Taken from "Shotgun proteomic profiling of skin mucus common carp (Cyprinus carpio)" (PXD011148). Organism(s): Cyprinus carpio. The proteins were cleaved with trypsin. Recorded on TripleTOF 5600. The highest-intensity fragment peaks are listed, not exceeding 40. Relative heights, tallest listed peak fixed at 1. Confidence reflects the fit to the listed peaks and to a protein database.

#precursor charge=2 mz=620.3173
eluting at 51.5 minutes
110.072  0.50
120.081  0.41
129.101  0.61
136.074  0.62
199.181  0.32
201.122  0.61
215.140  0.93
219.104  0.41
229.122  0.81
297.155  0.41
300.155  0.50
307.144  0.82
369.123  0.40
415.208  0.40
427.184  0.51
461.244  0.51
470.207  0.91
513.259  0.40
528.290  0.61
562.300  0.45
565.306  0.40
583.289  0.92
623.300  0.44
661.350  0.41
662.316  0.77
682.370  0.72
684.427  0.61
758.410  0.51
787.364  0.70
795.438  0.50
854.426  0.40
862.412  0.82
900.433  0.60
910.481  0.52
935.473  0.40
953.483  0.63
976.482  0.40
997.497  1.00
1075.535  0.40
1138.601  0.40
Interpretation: ELSDLVIYC(cam)K - strong
Molecular formula: C55H90N12O18S
Calculated monoisotopic mass: 1238.6217 Da
Bonds covered: 7 of 9
Fragment ions: 129.101 (y1-H2O), 136.074 (imm. Y), 215.140 (a2), 307.144 (y2), 427.184 (b4-H2O), 470.207 (y3), 583.289 (y4), 682.370 (y5), 795.438 (y6), 910.481 (y7), 997.497 (y8)